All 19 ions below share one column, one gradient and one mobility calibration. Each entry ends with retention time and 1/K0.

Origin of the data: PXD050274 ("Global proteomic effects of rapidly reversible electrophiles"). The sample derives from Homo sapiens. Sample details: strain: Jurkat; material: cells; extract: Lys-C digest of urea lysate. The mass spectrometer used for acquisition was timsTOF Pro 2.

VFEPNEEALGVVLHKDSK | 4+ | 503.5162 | 33.1 min | 0.777
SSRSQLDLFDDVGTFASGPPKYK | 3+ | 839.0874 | 37.7 min | 1.045
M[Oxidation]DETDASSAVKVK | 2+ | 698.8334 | 17.7 min | 0.961
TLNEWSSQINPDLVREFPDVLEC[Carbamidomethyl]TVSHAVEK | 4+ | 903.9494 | 48.7 min | 1.059
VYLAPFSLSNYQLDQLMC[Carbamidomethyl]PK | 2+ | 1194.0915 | 49.6 min | 1.252
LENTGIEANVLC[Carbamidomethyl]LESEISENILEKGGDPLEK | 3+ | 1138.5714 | 52.5 min | 1.097
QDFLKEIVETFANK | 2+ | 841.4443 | 48.9 min | 1.076
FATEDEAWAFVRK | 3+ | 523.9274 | 34.2 min | 0.792
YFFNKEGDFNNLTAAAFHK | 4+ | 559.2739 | 36.2 min | 0.837
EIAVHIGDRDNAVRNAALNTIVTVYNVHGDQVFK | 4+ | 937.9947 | 39.8 min | 1.088
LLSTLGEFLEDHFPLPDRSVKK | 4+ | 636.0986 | 44.3 min | 0.825
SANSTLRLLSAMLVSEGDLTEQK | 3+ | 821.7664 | 47.0 min | 1.042
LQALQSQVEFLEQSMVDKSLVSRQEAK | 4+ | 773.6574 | 42.1 min | 0.982
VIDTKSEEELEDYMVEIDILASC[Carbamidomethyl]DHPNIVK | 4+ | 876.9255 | 48.1 min | 1.041
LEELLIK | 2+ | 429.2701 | 31.8 min | 0.768
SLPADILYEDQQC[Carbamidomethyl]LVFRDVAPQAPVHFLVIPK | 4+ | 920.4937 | 47.4 min | 1.077
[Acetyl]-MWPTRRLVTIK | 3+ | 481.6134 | 34.6 min | 0.738
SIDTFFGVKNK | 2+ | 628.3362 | 31.0 min | 0.954
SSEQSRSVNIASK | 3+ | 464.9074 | 15.6 min | 0.709